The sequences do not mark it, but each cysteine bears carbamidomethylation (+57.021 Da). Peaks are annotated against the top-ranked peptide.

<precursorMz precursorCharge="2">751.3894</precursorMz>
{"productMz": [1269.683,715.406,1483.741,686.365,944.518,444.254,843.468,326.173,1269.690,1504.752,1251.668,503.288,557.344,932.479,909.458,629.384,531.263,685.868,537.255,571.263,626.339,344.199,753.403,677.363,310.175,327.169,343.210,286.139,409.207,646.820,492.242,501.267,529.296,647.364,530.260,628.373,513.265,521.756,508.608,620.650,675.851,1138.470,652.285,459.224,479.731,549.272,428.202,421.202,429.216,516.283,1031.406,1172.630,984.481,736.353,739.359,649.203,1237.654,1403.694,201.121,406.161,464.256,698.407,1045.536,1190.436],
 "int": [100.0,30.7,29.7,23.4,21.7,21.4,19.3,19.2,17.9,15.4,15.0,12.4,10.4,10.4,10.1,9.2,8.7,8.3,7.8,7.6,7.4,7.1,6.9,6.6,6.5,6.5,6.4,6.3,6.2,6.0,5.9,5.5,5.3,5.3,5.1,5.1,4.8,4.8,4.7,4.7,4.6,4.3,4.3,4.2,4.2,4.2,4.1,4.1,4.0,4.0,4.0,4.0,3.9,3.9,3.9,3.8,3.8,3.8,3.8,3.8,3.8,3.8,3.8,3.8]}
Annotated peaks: 343.210: y3, 444.254: y4, 557.344: y5, 628.373: y6, 715.406: y7, 843.468: y8, 944.518: y9, 1172.630: y11, 1269.683: y12, 685.868: y13 2+, 1251.668: y12-H2O, 626.339: y12-H2O 2+, 677.363: y13-NH3 2+, 326.173: internal PDL
First choice: MTPDLTQSAITPAR (high)
Mods: none
Chemical formula: C63H108N18O22S
Backbone bonds with an ion: 10 of 13
Organism: Caulobacter vibrioides
Neutral mass: 1500.764 Da

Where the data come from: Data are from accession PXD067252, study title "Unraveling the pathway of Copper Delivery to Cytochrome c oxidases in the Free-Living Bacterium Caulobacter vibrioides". Species sampled: Caulobacter vibrioides NA1000. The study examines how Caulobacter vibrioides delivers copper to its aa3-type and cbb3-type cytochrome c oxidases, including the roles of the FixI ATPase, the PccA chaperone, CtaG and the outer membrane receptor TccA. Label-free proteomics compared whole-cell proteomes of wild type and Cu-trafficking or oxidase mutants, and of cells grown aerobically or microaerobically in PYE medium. Digested with trypsin. The mass spectrometer used for acquisition was timsTOF Pro.